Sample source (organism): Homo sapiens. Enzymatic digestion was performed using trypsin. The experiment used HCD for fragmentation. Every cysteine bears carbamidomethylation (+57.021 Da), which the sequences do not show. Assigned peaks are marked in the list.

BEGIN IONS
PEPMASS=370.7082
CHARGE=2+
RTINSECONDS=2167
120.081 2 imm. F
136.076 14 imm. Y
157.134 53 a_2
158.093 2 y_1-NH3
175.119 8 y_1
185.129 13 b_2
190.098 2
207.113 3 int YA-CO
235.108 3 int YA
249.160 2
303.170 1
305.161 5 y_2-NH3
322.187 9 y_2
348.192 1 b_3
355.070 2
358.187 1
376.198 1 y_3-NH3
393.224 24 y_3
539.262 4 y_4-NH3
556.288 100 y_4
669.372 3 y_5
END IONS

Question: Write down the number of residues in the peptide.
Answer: Residues: 6.

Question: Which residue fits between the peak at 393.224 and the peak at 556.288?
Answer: The two peaks differ by 163.064; this matches tyrosine (Y), residue mass 163.063.

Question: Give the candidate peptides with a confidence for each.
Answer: ALYAFR
Confidence in the match: near certain, 99%

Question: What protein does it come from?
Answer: NCK-interacting protein with SH3 domain (NCKIPSD, Q9NZQ3), residues 4 to 9.

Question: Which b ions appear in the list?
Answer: b2 and b3.